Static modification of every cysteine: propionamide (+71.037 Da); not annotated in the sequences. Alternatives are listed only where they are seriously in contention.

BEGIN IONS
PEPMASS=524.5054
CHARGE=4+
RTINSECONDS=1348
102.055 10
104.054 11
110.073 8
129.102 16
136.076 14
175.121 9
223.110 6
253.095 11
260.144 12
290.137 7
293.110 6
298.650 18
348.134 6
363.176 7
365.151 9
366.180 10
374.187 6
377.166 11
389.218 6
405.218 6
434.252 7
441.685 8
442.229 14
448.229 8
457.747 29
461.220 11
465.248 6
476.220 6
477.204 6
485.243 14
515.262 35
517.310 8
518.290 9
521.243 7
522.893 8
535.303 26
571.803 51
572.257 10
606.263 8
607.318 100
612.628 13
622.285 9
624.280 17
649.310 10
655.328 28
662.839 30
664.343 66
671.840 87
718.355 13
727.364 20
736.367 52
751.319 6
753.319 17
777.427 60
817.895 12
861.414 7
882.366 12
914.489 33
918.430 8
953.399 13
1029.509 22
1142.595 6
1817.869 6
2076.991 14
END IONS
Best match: MKNSYEEALDHLETMKR
Certainty: 0.99
Other contenders: none found
Mods: none
Precursor error: +2.4 ppm
Backbone bonds with an ion: 15 of 16
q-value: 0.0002
Peak assignments: 102.055 is Imm-E, 104.054 is Imm-M, 110.073 is Imm-H, 136.076 is Imm-Y, 175.121 is y1, 253.095 is int. DH, 260.144 is b2, 374.187 is b3, 377.166 is b6(2+), 389.218 is y6(2+), 405.218 is y10(3+), 434.252 is y3, 441.685 is b7(2+), 448.229 is y11(3+), 457.747 is y7(2+), 461.220 is b4, 477.204 is b8(2+), 515.262 is y8(2+), 535.303 is y4, 571.803 is y9(2+), 606.263 is b5-H2O, 607.318 is y10(2+), 612.628 is y15(3+), 624.280 is b5, 655.328 is y16(3+), 662.839 is y11-H2O(2+), 664.343 is y5, 671.840 is y11(2+), 727.364 is y12-H2O(2+), 736.367 is y12(2+), 753.319 is b6, 777.427 is y6, 817.895 is y13(2+), 861.414 is y14(2+), 882.366 is b7, 914.489 is y7, 918.430 is y15(2+), 953.399 is b8, 1029.509 is y8, 1142.595 is y9, 1817.869 is y15-H2O

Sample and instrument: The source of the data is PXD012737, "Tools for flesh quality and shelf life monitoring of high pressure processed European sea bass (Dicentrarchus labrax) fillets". The sample was prepared from Dicentrarchus labrax. The study tests how high pressure processing (600 MPa, 25 °C, 5 min) affects the quality and shelf life of European sea bass fillets stored at 2 °C, compared with unprocessed control fillets. Label-free SWATH-MS proteomics was run on pooled myofibrillar and sarcoplasmic protein extracts from control and processed fillets after short-term and long-term storage. Recorded for this sample: run type: pooled QC. Proteins were cut into peptides with trypsin. Analysis was carried out on TripleTOF 5600.